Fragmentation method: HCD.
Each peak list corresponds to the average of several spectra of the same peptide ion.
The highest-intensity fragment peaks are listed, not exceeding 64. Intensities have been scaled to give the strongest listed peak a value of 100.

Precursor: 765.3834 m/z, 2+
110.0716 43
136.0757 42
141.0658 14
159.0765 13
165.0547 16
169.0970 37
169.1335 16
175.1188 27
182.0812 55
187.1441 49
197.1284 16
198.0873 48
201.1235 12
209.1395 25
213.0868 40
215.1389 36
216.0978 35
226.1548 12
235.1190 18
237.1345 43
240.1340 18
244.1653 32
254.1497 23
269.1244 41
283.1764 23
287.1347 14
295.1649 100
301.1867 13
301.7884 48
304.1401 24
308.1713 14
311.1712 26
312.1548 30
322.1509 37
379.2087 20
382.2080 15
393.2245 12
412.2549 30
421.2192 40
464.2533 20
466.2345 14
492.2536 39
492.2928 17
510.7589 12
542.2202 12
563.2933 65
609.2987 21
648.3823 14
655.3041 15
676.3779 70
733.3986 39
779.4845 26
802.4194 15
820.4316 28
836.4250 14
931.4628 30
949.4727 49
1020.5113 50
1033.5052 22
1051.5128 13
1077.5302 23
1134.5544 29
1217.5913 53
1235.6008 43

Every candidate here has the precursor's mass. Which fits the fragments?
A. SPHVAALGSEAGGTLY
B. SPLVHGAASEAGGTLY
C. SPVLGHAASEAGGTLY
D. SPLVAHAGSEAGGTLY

(A)

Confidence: firm, 99%
Matched peaks:
110.0716	immonium H
136.0757	immonium Y
141.0658	int. GT-18
159.0765	int. GT
182.0812	y1
187.1441	int. TL-28
197.1284	int. TL-18
198.0873	int. GGT-18
209.1395	int. HV-28
215.1389	int. TL
216.0978	int. GGT
235.1190	int. PH
237.1345	int. HV
287.1347	int. AGGT
295.1649	y2
304.1401	b3-18
308.1713	int. HVA
322.1509	b3
379.2087	int. HVAA
393.2245	a4
421.2192	b4
466.2345	b10-18(2+)
492.2536	b5
510.7589	b11(2+)
563.2933	b6
609.2987	b14-18(2+)
648.3823	a7
676.3779	b7
733.3986	b8
802.4194	b9-18
820.4316	b9
931.4628	b10-18
949.4727	b10
1020.5113	b11
1077.5302	b12
1134.5544	b13
1217.5913	b14-18
1235.6008	b14